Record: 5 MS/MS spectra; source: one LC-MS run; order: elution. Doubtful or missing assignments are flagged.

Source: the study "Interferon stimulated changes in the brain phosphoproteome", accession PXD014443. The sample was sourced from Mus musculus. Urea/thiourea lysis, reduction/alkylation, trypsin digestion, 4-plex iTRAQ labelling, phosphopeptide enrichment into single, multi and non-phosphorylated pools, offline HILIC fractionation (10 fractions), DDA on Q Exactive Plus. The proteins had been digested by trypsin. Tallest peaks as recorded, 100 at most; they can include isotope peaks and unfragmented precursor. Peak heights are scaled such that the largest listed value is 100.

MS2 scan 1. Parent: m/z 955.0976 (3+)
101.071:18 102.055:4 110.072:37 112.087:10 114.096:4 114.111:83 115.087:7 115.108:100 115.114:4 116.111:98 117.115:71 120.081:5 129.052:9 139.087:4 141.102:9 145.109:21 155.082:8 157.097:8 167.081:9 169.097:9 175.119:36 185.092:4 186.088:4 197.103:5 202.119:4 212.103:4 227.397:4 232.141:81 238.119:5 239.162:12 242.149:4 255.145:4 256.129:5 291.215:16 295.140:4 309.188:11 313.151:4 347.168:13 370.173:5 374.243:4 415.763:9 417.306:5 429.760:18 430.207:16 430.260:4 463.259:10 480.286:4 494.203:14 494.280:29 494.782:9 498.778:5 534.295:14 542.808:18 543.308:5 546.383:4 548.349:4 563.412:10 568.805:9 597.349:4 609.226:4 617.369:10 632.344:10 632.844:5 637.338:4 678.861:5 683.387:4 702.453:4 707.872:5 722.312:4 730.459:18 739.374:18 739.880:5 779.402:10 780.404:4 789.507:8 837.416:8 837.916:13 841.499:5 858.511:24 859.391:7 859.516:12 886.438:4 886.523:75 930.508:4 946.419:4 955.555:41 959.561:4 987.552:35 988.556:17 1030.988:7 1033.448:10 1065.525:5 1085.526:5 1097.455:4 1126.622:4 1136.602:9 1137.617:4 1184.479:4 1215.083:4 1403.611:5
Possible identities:
1. (itraq4)-K(itraq4)MS(ph)LQEPSQGGPASSSNSLDM(ox)N(deam)GR	high, 90%
Monoisotopic mass: 2862.2769 Da
Matched intensity: 63%
Backbone bonds with an ion: 11 of 23
Protein: Calcium/calmodulin-dependent protein kinase kinase 2 (Camkk2, Q8C078)
Neutral mass: 2862.271 Da
Peak labels:
  101.071 Q immonium
  102.055 E immonium
  112.087 R-NH3 immonium
  114.111 tag reporter
  115.108 tag reporter
  115.114 tag reporter
  116.111 tag reporter
  117.115 tag reporter
  145.109 intact tag
  175.119 y(1)
  212.103 int. GGP
  232.141 y(2)
  238.119 int. PAS-H2O
  256.129 int. PAS
  295.140 int. PSQ-H2O
  309.188 b(3)-H3PO4(2+)
  313.151 int. PSQ
  347.168 y(3)
  370.173 int. PSQG
  417.306 b(1)
  429.760 b(5)-H3PO4(2+)
  430.207 y(4)-CH4SO
  430.260 b(5)-H3PO4(2+)+i
  494.203 y(4)
  494.280 b(6)-H3PO4(2+)
  494.782 b(6)-H3PO4(2+)+i
  542.808 b(7)-H3PO4(2+)
  543.308 b(7)-H3PO4(2+)+i
  548.349 b(2)
  609.226 y(5)
  617.369 b(3)-H3PO4
  678.861 b(10)-H3PO4(2+)
  722.312 y(6)
  730.459 b(4)-H3PO4
  858.511 b(5)-H3PO4
  859.391 y(8)-CH4SO
  859.516 b(5)-H3PO4+i
  946.419 y(9)-CH4SO
  987.552 b(6)-H3PO4
  988.556 b(6)-H3PO4+i
  1033.448 y(10)-CH4SO
  1085.526 b(6)
  1097.455 y(10)
  1184.479 y(11)

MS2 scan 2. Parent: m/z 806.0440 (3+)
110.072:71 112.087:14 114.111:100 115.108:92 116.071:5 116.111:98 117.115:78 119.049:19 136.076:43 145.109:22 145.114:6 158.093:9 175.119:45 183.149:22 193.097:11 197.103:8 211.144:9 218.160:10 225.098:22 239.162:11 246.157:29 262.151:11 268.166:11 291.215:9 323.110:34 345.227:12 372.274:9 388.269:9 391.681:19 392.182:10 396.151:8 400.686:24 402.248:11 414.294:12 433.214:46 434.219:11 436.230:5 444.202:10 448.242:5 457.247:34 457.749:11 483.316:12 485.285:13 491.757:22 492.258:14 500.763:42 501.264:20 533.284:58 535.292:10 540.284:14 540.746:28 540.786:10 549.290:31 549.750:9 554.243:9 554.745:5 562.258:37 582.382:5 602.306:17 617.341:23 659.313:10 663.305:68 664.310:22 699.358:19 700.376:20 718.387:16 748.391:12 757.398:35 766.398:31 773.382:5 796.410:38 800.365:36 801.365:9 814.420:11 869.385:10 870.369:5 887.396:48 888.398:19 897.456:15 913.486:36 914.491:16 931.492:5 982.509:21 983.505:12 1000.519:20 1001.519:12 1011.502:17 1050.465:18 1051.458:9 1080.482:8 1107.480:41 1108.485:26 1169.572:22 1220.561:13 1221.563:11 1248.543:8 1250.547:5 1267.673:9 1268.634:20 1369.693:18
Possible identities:
1. (itraq4)-LRS(ph)VSEDSPLGYSHTEGNSR selected as M+1	moderate, 80%
2. (itraq4)-LRSVS(ph)EDSPLGYSHTEGNSR selected as M+1	very low, 15%
Localization is not certain.
Protein: Probable ubiquitin carboxyl-terminal hydrolase MINDY-4 (Mindy4, Q3UQI9)
Neutral mass: 2415.110 Da (M+1 peak)
Peak labels (top candidate):
  110.072 H immonium
  112.087 R-NH3 immonium
  114.111 tag reporter
  115.108 tag reporter
  116.111 tag reporter
  117.115 tag reporter
  136.076 Y immonium
  145.109 intact tag
  158.093 y(1)-NH3
  175.119 y(1)
  183.149 int. PL-CO
  197.103 int. SH-CO
  211.144 int. PL
  225.098 int. SH
  262.151 y(2)
  268.166 int. PLG
  391.681 y(7)-H2O(2+)
  392.182 y(7)-H2O(2+)+i
  400.686 y(7)(2+)
  414.294 b(2)
  433.214 y(4)
  434.219 y(4)+i
  444.202 y(8)(2+)
  457.247 b(7)-H3PO4(2+)
  457.749 b(7)-H3PO4(2+)+i
  483.316 b(3)-H3PO4
  500.763 b(8)-H3PO4(2+)
  501.264 b(8)-H3PO4(2+)+i
  540.746 b(8)-H2O(2+)
  549.290 b(9)-H3PO4(2+)
  549.750 b(8)(2+)
  554.243 y(10)(2+)
  554.745 y(10)(2+)+i
  562.258 y(5)
  582.382 b(4)-H3PO4
  659.313 y(12)(2+)
  663.305 y(6)
  664.310 y(6)+i
  800.365 y(7)
  801.365 y(7)+i
  869.385 y(8)-H2O
  870.369 y(8)-NH3
  887.396 y(8)
  888.398 y(8)+i
  913.486 b(7)-H3PO4
  914.491 b(7)-H3PO4+i
  1000.519 b(8)-H3PO4
  1001.519 b(8)-H3PO4+i
  1050.465 y(9)
  1080.482 b(8)-H2O
  1107.480 y(10)
  1108.485 y(10)+i
  1220.561 y(11)
  1221.563 y(11)+i
  1267.673 b(11)-H3PO4

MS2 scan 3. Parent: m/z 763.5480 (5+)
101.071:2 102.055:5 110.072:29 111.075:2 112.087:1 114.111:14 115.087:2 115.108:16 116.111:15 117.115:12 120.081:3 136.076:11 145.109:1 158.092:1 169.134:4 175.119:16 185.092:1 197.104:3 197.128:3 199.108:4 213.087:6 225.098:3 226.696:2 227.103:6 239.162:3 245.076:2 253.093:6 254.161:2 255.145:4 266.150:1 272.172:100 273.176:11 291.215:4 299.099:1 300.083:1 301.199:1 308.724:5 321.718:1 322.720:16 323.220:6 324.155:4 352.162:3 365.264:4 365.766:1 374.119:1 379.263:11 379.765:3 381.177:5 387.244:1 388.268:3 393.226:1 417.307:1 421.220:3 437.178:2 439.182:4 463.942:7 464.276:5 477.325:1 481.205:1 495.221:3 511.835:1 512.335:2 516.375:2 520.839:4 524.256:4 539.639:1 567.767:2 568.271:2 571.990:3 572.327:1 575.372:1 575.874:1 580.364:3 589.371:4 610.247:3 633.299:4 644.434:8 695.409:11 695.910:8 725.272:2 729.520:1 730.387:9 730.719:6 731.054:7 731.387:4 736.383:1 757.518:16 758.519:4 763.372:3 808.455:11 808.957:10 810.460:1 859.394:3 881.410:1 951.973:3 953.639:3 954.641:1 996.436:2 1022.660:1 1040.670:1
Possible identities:
1. (itraq4)-K(itraq4)VQIPVSHPDPEPVSDNEDDSY(ph)DEEVHDPR selected as M+1	low, 55%
2. (itraq4)-K(itraq4)VQIPVSHPDPEPVS(ph)DNEDDSYDEEVHDPR selected as M+1	very low, 20%
3. (itraq4)-K(itraq4)VQIPVSHPDPEPVSDNEDDS(ph)YDEEVHDPR selected as M+1	very low, 10%
4. (itraq4)-K(itraq4)VQIPVSHPDPEPVS(ph)DN(deam)EDDSYDEEVHDPR	very low, 10%
Protein: Tight junction protein 1 (Tjp1, P39447)
Neutral mass: 3812.704 Da (M+1 peak)
Peak labels (top candidate):
  101.071 Q immonium
  102.055 E immonium
  110.072 H immonium
  111.075 H immonium+i
  112.087 R-NH3 immonium
  114.111 tag reporter
  115.108 tag reporter
  116.111 tag reporter
  117.115 tag reporter
  136.076 Y immonium
  145.109 intact tag
  158.092 y(1)-NH3
  169.134 int. PV-CO
  175.119 y(1)
  185.092 int. PD-CO
  197.104 int. SH-CO
  197.128 int. PV
  199.108 int. PE-CO
  213.087 int. PD
  225.098 int. SH
  227.103 int. PE
  245.076 int. ED
  253.093 int. HD
  254.161 y(2)-H2O
  255.145 y(2)-NH3
  272.172 y(2)
  273.176 y(2)+i
  322.720 b(3)(2+)
  323.220 b(3)(2+)+i
  324.155 int. PEP
  352.162 int. VHD
  374.119 int. DEE
  379.263 b(4)(2+)
  379.765 b(4)(2+)+i
  417.307 b(1)
  421.220 int. PVSH
  437.178 int. SHPD
  439.182 int. PDPE
  463.942 b(10)(3+)
  464.276 b(10)(3+)+i
  477.325 b(6)(2+)
  481.205 int. EVHD
  495.221 int. EEVH
  511.835 b(7)-H2O(2+)
  512.335 b(7)-H2O(2+)+i
  516.375 b(2)
  520.839 b(7)(2+)
  524.256 y(4)
  580.364 b(8)-H2O(2+)
  589.371 b(8)(2+)
  633.299 int. PVSHPD
  644.434 b(3)
  695.409 b(10)(2+)
  695.910 b(10)(2+)+i
  729.520 a(4)
  757.518 b(4)
  758.519 b(4)+i
  808.455 b(12)(2+)
  808.957 b(12)(2+)+i
  881.410 y(7)
  953.639 b(6)
  954.641 b(6)+i
  996.436 y(8)
  1022.660 b(7)-H2O
  1040.670 b(7)

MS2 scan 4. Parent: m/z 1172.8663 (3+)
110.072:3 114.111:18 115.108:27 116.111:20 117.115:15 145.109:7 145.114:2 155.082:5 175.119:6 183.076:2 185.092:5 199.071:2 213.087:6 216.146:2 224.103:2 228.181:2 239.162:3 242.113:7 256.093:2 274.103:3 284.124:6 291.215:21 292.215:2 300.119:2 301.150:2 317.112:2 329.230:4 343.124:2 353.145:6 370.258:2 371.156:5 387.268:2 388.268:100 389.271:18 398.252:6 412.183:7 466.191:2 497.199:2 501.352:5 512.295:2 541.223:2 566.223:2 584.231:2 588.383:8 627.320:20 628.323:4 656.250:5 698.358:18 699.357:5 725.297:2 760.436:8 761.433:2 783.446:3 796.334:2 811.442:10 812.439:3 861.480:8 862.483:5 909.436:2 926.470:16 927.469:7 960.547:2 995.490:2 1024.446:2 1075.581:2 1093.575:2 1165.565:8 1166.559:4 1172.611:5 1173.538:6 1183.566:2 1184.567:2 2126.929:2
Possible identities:
1. (itraq4)-AIS(ph)NDALDSSTPGSEGSSPDAQEDVTGDSLPK(itraq4) selected as M+1	high, 95%
Monoisotopic mass: 3514.5716 Da
Matched intensity: 85%
Backbone bonds with an ion: 13 of 31
Protein: Microtubule-associated protein 9 (Map9, Q3TRR0)
Neutral mass: 3515.577 Da (M+1 peak)
Peak labels:
  114.111 tag reporter
  115.108 tag reporter
  116.111 tag reporter
  117.115 tag reporter
  145.109 intact tag
  155.082 int. PG
  185.092 int. SP
  213.087 int. PD
  216.146 b(1)
  224.103 int. PGS-H2O
  242.113 int. PGS
  256.093 int. GSE-H2O
  274.103 int. GSE
  284.124 int. PDA
  291.215 y(1)
  292.215 y(1)+i
  300.119 int. SPD
  329.230 b(2)
  370.258 y(2)-H2O
  371.156 int. PGSE
  388.268 y(2)
  389.271 y(2)+i
  398.252 b(3)-H3PO4
  412.183 int. PDAQ
  501.352 y(3)
  512.295 b(4)-H3PO4
  541.223 int. PDAQE
  588.383 y(4)
  627.320 b(5)-H3PO4
  628.323 b(5)-H3PO4+i
  656.250 int. PDAQED
  698.358 b(6)-H3PO4
  699.357 b(6)-H3PO4+i
  725.297 b(5)
  760.436 y(6)
  761.433 y(6)+i
  796.334 b(6)
  811.442 b(7)-H3PO4
  812.439 b(7)-H3PO4+i
  861.480 y(7)
  862.483 y(7)+i
  926.470 b(8)-H3PO4
  927.469 b(8)-H3PO4+i
  960.547 y(8)
  1024.446 b(8)
  1075.581 y(9)

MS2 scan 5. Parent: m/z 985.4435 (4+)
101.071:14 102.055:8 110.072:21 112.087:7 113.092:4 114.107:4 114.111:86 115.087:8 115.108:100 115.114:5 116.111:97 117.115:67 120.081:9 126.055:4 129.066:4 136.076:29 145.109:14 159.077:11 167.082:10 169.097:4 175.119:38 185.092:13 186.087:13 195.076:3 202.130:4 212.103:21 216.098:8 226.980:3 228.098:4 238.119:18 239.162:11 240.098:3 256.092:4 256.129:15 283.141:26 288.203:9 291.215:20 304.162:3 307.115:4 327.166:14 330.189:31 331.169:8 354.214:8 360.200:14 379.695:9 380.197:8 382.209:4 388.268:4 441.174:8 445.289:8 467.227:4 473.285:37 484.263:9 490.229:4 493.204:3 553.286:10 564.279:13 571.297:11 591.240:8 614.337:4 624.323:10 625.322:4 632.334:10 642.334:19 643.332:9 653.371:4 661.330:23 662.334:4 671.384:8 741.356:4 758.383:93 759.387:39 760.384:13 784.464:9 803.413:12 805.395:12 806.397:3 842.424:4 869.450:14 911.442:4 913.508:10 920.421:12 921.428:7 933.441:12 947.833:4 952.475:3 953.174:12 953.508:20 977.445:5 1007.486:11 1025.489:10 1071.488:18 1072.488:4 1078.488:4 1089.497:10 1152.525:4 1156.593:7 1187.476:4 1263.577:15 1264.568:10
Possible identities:
1. (itraq4)-GQPGSAYDGTGQPSAAYLSM(ox)SQGAVANANST(ph)PPPYER selected as M+1	very low, 30%
2. (itraq4)-GQPGSAYDGTGQPSAAYLSM(ox)SQGAVANANS(ph)TPPPYER selected as M+1	very low, 25%
3. (itraq4)-GQPGSAYDGTGQPSAAYLSM(ox)S(ph)QGAVANANSTPPPYER selected as M+1	very low, 10%
4. (itraq4)-GQPGSAYDGTGQPSAAYLS(ph)M(ox)SQGAVANANSTPPPYER selected as M+1	very low, 10%
Localization is not certain.
Neutral mass: 3937.745 Da (M+1 peak)
Peak labels (top candidate):
  101.071 Q immonium
  102.055 E immonium
  112.087 R-NH3 immonium
  114.107 tag reporter
  114.111 tag reporter
  115.108 tag reporter
  115.114 tag reporter
  116.111 tag reporter
  117.115 tag reporter
  136.076 Y immonium
  145.109 intact tag
  175.119 y(1)
  202.130 b(1)
  216.098 int. GSA
  238.119 int. PSA-H2O
  256.129 int. PSA
  283.141 int. QPG
  304.162 y(2)
  327.166 int. PSAA
  330.189 b(2)
  331.169 y(5)(2+)
  379.695 y(6)(2+)
  380.197 y(6)(2+)+i
  467.227 y(3)
  484.263 b(4)
  490.229 int. PSAAY
  553.286 b(5)-H2O
  564.279 y(4)
  571.297 b(5)
  591.240 int. PGSAYD
  614.337 a(6)
  624.323 b(6)-H2O
  625.322 b(6)-H2O+i
  642.334 b(6)
  643.332 b(6)+i
  661.330 y(5)
  662.334 y(5)+i
  741.356 y(6)-NH3
  758.383 y(6)
  759.387 y(6)+i
  760.384 y(6)+2i
  805.395 b(7)
  806.397 b(7)+i
  920.421 b(8)
  921.428 b(8)+i
  977.445 b(9)
  1078.488 b(10)
  1263.577 b(12)